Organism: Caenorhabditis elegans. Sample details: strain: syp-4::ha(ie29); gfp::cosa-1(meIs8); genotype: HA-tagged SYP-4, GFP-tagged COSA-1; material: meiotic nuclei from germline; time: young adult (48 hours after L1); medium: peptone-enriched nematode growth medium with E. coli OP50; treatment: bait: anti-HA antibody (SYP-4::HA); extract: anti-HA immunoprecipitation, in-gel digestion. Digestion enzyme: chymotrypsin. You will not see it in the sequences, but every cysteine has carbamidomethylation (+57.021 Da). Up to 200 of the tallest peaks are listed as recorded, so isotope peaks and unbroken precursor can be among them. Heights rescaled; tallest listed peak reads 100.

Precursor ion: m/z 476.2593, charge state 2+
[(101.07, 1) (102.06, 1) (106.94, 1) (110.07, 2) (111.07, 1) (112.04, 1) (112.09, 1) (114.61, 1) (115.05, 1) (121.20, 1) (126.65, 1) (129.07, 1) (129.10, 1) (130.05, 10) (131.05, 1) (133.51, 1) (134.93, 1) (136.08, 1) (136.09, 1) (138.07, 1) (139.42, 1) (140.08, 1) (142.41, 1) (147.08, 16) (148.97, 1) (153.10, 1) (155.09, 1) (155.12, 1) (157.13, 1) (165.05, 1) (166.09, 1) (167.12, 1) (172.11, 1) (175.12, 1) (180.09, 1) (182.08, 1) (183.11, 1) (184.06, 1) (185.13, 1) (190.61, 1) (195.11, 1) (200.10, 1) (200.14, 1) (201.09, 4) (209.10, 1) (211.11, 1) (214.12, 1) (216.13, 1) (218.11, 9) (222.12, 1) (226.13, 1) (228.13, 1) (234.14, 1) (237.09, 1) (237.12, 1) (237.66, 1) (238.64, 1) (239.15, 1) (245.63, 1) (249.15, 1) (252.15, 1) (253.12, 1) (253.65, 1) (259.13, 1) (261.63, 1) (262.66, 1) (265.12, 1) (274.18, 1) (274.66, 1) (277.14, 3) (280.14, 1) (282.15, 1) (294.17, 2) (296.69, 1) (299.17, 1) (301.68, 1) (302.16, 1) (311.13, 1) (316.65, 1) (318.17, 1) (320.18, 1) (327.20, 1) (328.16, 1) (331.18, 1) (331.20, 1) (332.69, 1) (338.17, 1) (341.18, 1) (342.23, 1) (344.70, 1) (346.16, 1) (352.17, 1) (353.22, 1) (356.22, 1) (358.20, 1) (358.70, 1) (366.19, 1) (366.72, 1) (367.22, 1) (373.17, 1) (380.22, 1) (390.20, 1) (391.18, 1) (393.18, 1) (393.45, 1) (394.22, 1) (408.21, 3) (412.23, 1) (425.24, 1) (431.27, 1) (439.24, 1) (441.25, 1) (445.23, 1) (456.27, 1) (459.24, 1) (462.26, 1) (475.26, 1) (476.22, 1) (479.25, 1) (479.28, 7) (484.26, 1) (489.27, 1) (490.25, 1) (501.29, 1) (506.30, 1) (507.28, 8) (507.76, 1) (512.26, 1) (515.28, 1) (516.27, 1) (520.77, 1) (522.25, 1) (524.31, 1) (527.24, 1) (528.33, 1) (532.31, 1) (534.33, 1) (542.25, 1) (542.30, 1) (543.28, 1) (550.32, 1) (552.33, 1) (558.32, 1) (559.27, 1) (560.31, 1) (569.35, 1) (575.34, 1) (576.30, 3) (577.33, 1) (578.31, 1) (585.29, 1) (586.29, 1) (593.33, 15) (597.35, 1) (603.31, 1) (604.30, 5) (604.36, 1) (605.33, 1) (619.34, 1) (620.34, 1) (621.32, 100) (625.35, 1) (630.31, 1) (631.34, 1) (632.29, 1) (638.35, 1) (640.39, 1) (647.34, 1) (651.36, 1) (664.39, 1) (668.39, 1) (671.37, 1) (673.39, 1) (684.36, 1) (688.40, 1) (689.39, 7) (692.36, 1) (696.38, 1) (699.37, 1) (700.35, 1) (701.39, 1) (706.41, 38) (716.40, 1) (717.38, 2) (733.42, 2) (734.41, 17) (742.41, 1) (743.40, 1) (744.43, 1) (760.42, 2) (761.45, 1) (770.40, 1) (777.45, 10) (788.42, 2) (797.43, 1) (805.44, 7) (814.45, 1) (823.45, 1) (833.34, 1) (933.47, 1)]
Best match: HRNVNIAQ
ID confidence: 99%
Close rivals: none in contention
PTMs: none
Chemical formula: C39H66N16O12
Explained intensity: 87%
Taxon: Caenorhabditis elegans
Order not fixed by the main ion series: none
Ions assigned: 101.07 -> imm(Q), 110.07 -> imm(H), 111.07 -> imm(H) 13C, 112.09 -> imm(R-NH3), 129.07 -> y1-H2O, 130.05 -> y1-NH3, 131.05 -> y1-NH3 13C, 147.08 -> y1, 157.13 -> internal IA-CO, 185.13 -> internal IA, 200.10 -> y2-H2O, 200.14 -> internal NI-CO, 201.09 -> y2-NH3, 214.12 -> internal NV, 218.11 -> y2, 228.13 -> internal NI, 245.63 -> b4-NH3²⁺, 277.14 -> b2-NH3, 294.17 -> b2, 299.17 -> internal NIA, 302.16 -> b5-H2O²⁺, 327.20 -> internal VNI, 328.16 -> internal NVN, 331.20 -> y3, 358.70 -> b6-H2O²⁺, 380.22 -> a3, 390.20 -> b3-H2O, 391.18 -> b3-NH3, 394.22 -> b7-H2O²⁺, 408.21 -> b3, 441.25 -> internal NVNI, 479.28 -> a4, 484.26 -> internal RNVN, 489.27 -> b4-H2O, 490.25 -> b4-NH3, 507.28 -> b4, 593.33 -> a5, 603.31 -> b5-H2O, 604.30 -> b5-NH3, 621.32 -> b5, 706.41 -> a6, 716.40 -> b6-H2O, 717.38 -> b6-NH3, 734.41 -> b6, 777.45 -> a7, 788.42 -> b7-NH3, 797.43 -> y7-NH3, 805.44 -> b7, 814.45 -> y7